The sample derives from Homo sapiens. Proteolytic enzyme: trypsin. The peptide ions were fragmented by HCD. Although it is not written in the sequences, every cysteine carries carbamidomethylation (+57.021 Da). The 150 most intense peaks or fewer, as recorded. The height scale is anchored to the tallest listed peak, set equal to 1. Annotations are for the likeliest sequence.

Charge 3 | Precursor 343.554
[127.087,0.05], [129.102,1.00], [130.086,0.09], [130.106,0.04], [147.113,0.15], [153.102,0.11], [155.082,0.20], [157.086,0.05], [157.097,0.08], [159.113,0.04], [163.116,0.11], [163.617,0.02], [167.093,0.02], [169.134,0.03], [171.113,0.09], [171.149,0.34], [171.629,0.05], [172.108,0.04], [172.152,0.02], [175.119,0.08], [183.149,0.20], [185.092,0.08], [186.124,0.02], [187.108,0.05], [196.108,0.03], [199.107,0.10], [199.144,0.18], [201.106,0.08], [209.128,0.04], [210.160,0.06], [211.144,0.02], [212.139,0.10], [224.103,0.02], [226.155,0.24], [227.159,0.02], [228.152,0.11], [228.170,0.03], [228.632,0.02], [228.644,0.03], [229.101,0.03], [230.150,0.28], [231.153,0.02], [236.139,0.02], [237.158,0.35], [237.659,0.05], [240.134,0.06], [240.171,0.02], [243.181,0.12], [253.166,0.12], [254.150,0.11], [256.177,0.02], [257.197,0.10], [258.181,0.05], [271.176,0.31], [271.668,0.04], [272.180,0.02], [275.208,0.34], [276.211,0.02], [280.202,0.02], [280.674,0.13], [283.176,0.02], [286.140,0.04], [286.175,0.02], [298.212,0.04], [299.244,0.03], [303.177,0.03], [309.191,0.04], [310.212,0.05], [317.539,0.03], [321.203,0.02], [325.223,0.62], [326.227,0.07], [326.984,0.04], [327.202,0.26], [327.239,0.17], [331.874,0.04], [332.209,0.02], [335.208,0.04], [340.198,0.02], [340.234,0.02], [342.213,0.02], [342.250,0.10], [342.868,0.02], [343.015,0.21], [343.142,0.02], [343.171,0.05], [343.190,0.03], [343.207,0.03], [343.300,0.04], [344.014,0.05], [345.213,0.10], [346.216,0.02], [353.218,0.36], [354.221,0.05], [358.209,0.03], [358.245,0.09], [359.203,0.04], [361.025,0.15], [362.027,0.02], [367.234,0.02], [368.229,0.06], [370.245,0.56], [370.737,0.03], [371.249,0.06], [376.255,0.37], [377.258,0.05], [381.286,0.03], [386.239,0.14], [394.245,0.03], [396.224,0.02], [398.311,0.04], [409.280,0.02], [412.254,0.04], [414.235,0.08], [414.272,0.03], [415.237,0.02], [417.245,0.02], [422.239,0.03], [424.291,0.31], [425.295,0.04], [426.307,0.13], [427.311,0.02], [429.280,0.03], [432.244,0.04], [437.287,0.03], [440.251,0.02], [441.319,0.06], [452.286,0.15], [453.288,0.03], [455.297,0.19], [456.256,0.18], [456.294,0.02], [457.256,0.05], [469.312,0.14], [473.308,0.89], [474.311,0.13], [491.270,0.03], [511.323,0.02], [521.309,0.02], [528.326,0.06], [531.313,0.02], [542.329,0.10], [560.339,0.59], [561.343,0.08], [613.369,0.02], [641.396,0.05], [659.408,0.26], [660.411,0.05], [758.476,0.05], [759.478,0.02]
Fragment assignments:
| m/z | ion |
|---|---|
| 147.11 | y1 +K |
| 275.21 | y2 +K |
| 376.26 | y3 +T |
| 473.31 | y4 +P |
| 237.16 | y4 2+ |
| 560.34 | y5 +S |
| 280.67 | y5 2+ |
| 659.41 | y6 +V |
| 758.48 | y7 +V |
| 429.28 | y8 2+ +V |
| 172.11 | b1 +[+43.0058]-K |
| 271.18 | b2 +V |
| 370.25 | b3 +V |
| 469.31 | b4 +V |
| 327.20 | b6 2+ +SP |
| 129.10 | y1-H2O |
| 130.09 | y1-NH3 |
| 257.20 | y2-H2O |
| 258.18 | y2-NH3 |
| 358.25 | y3-H2O |
| 455.30 | y4-H2O |
| 228.15 | y4-H2O 2+ |
| 228.64 | y4-NH3 2+ |
| 542.33 | y5-H2O |
| 271.67 | y5-H2O 2+ |
| 641.40 | y6-H2O |
| 321.20 | y6-H2O 2+ |
| 370.74 | y7-H2O 2+ |
| 253.17 | b2-H2O |
| 254.15 | b2-NH3 |
| 127.09 | b2-H2O 2+ |
| 353.22 | b3-NH3 |
| 452.29 | b4-NH3 |
| 226.16 | b4-H2O 2+ |
| 243.18 | a2 |
| 441.32 | a4 |
| 157.10 | internal SP-CO |
| 159.11 | internal VS-CO |
| 171.11 | internal PT-CO |
| 171.15 | internal VV-CO |
| 185.09 | internal SP |
| 187.11 | internal VS |
| 199.11 | internal PT |
| 199.14 | internal VV |
| 212.14 | internal TK-H2O |
| 230.15 | internal TK |
| 286.14 | internal SPT |
| 286.18 | internal VVS |
| 298.21 | internal VVV |
| 414.24 | internal SPTK |
| 130.11 | y1-H2O isotope |
| 172.15 | internal VV-CO isotope |
| 231.15 | internal TK isotope |
| 237.66 | y4 2+ isotope |
| 272.18 | b2 isotope |
| 276.21 | y2 isotope |
| 354.22 | b3-NH3 isotope |
| 371.25 | b3 isotope |
| 377.26 | y3 isotope |
| 415.24 | internal SPTK isotope |
| 453.29 | b4-NH3 isotope |
| 474.31 | y4 isotope |
| 561.34 | y5 isotope |
| 660.41 | y6 isotope |
| 759.48 | y7 isotope |
Sequence: [+43.0058]-KVVVSPTKK
Posterior probability: 99%
PTMs: carbamylation on the N-terminus
Formula: C46H85N13O13
Calculated mass: 1027.6390 Da
Explained intensity: 66%
Protein: Nucleolin (NCL, P19338)
Position in protein: 63-71
Species: Homo sapiens
Order not shown by the fragments: none